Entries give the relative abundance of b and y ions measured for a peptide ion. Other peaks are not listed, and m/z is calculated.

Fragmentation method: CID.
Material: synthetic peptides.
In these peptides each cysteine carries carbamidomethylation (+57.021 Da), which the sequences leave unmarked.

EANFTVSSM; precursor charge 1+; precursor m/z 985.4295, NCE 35
> [662.314,100] = b(6)
> [836.378,61] = b(8)
> [749.346,39] = b(7)
> [563.246,25] = b(5)
> [462.198,16] = b(4)
> [524.238,16] = y(5)
> [671.307,14] = y(6)
> [785.350,14] = y(7)
> [315.130,4] = b(3)
> [324.122,2] = y(3)
> [423.191,2] = y(4)

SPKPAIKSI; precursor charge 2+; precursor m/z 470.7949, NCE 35
> [378.753,100] = y(7)^2+
> [594.361,95] = b(6)
> [405.248,91] = b(8)^2+
> [722.456,76] = b(7)
> [628.403,73] = y(6)
> [219.134,36] = y(2)
> [361.732,36] = b(7)^2+
> [313.187,20] = b(3)
> [347.229,18] = y(3)
> [410.240,17] = b(4)
> [756.498,9] = y(7)
> [185.092,8] = b(2)
> [427.279,7] = y(8)^2+
> [481.277,5] = b(5)
> [460.313,4] = y(4)
> [314.705,3] = y(6)^2+
> [531.350,2] = y(5)
> [809.488,1] = b(8)

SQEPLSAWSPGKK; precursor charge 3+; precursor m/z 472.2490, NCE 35
> [600.325,100] = y(11)^2+
> [535.803,46] = y(10)^2+
> [216.098,19] = b(2)
> [345.140,7] = b(3)
> [429.282,7] = y(4)
> [516.314,6] = y(5)
> [430.735,4] = y(8)^2+
> [442.193,4] = b(4)
> [642.309,4] = b(6)
> [702.393,4] = y(6)
> [351.700,3] = y(6)^2+
> [387.219,3] = y(7)^2+
> [664.354,3] = y(12)^2+
> [713.346,3] = b(7)
> [487.277,2] = y(9)^2+
> [555.277,2] = b(5)
> [634.817,2] = b(12)^2+
> [215.145,1] = y(4)^2+
> [258.661,1] = y(5)^2+

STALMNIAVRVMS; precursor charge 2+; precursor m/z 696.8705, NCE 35
> [578.829,100] = b(11)^2+
> [644.349,72] = b(12)^2+
> [529.295,56] = b(10)^2+
> [492.260,29] = y(4)
> [1156.651,24] = b(11)
> [1057.582,18] = b(10)
> [901.481,14] = b(9)
> [662.365,13] = y(6)
> [591.328,9] = y(5)
> [731.376,5] = b(7)
> [889.492,4] = y(8)
> [237.090,3] = y(2)
> [802.413,3] = b(8)
> [1020.533,3] = y(9)
> [336.159,2] = y(3)
> [504.249,2] = b(5)
> [775.449,2] = y(7)
> [373.208,1] = b(4)
> [618.292,1] = b(6)
> [653.354,1] = y(12)^2+

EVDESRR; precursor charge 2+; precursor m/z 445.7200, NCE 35
> [274.151,100] = y(4)^2+
> [381.199,82] = y(6)^2+
> [418.252,29] = y(3)
> [175.119,18] = y(1)
> [331.220,18] = y(2)
> [716.321,18] = b(6)
> [662.322,6] = y(5)

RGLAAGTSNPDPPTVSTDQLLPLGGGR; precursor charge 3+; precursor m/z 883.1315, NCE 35
> [1046.537,100] = b(21)^2+
> [804.441,89] = y(16)^2+
> [556.320,86] = y(6)
> [1040.512,50] = b(11)
> [989.995,47] = b(20)^2+
> [669.404,30] = y(7)
> [910.547,15] = y(9)
> [828.432,14] = b(9)
> [1213.654,13] = y(12)
> [933.453,11] = b(19)^2+
> [717.870,10] = b(15)^2+
> [782.488,8] = y(8)
> [1151.605,8] = b(23)^2+
> [1025.574,7] = y(10)
> [861.955,6] = y(17)^2+
> [1126.621,5] = y(11)
> [811.910,4] = b(17)^2+
> [869.424,4] = b(18)^2+
> [1434.734,4] = b(15)
> [346.183,3] = y(4)
> [668.336,3] = b(14)^2+
> [714.389,3] = b(8)
> [761.386,3] = b(16)^2+
> [967.503,3] = y(19)^2+
> [569.286,2] = b(12)^2+
> [617.812,2] = b(13)^2+
> [755.915,2] = y(15)^2+
> [1090.053,2] = y(22)^2+
> [1125.572,2] = y(23)^2+
> [1137.565,2] = b(12)
> [1180.116,2] = b(24)^2+
> [1208.627,2] = b(25)^2+
> [1510.822,2] = y(15)
> [1607.875,2] = y(16)
> [469.288,1] = b(5)
> [607.330,1] = y(12)^2+
> [627.357,1] = b(7)
> [925.485,1] = b(10)
> [1011.019,1] = y(20)^2+
> [1095.063,1] = b(22)^2+
> [1161.090,1] = y(24)^2+
> [1312.722,1] = y(13)
> [1335.665,1] = b(14)

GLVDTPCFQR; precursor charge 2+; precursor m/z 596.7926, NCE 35
> [707.329,100] = y(5)
> [511.740,73] = y(8)^2+
> [486.256,69] = b(5)
> [923.404,64] = y(7)
> [808.377,38] = y(6)
> [568.282,20] = y(9)^2+
> [270.181,17] = b(3)
> [385.208,15] = b(4)
> [450.246,8] = y(3)
> [1018.466,7] = b(9)
> [1022.472,7] = y(8)
> [890.408,6] = b(8)
> [303.178,5] = y(2)
> [583.309,5] = b(6)
> [610.277,5] = y(4)
> [743.339,4] = b(7)
> [354.168,3] = y(5)^2+
> [404.692,3] = y(6)^2+
> [462.206,3] = y(7)^2+
> [171.113,2] = b(2)
> [175.119,2] = y(1)

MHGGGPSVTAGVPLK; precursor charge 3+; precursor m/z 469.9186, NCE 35
> [513.340,100] = y(5)
> [448.208,63] = b(10)^2+
> [343.216,47] = y(7)^2+
> [412.690,36] = b(9)^2+
> [584.377,28] = y(6)
> [685.424,23] = y(7)
> [723.324,21] = b(8)
> [526.253,19] = b(12)^2+
> [357.250,15] = y(3)
> [362.166,14] = b(8)^2+
> [456.318,9] = y(4)
> [631.322,7] = b(14)^2+
> [392.750,5] = y(8)^2+
> [440.171,4] = b(5)
> [624.256,4] = b(7)
> [269.107,3] = b(2)
> [292.692,3] = y(6)^2+
> [476.719,3] = b(11)^2+
> [312.632,1] = b(7)^2+
> [574.779,1] = b(13)^2+

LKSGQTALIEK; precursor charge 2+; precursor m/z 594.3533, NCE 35
> [946.520,100] = y(9)
> [537.811,27] = y(10)^2+
> [859.488,19] = y(8)
> [242.186,15] = b(2)
> [912.551,10] = b(9)
> [1041.594,9] = b(10)
> [674.408,8] = y(6)
> [799.467,6] = b(8)
> [389.239,5] = y(3)
> [276.155,4] = y(2)
> [502.324,4] = y(4)
> [573.361,4] = y(5)
> [329.218,3] = b(3)
> [514.298,3] = b(5)
> [686.383,3] = b(7)
> [802.467,3] = y(7)
> [615.346,1] = b(6)

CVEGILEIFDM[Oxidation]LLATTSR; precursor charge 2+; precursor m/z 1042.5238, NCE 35
> [535.283,100] = y(5)
> [908.487,81] = y(8)
> [1549.764,78] = b(13)
> [1170.582,76] = y(10)
> [914.465,75] = b(8)
> [464.246,56] = y(4)
> [1620.801,51] = b(14)
> [1412.709,49] = y(12)
> [1283.666,47] = y(11)
> [648.367,46] = y(6)
> [801.381,36] = b(7)
> [1023.514,34] = y(9)
> [1525.793,34] = y(13)
> [912.974,32] = y(16)^2+
> [363.199,27] = y(3)
> [1436.680,25] = b(12)
> [1721.849,24] = b(15)
> [672.339,19] = b(6)
> [761.452,15] = y(7)
> [848.453,14] = y(15)^2+
> [559.254,12] = b(5)
> [1176.561,12] = b(10)
> [1323.596,10] = b(11)
> [1824.941,8] = y(16)
> [389.149,7] = b(3)
> [446.170,7] = b(4)
> [512.261,7] = y(9)^2+
> [585.795,7] = y(10)^2+
> [962.508,7] = y(17)^2+
> [1061.534,7] = b(9)
> [1695.899,7] = y(15)
> [642.337,5] = y(11)^2+
> [819.942,5] = y(14)^2+
> [763.400,3] = y(13)^2+
> [1822.896,3] = b(16)
> [1638.877,2] = y(14)

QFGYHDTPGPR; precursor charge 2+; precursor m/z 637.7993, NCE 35
> [500.236,100] = y(9)^2+
> [527.294,57] = y(5)
> [573.770,29] = y(10)^2+
> [999.464,29] = y(9)
> [426.246,14] = y(4)
> [779.379,14] = y(7)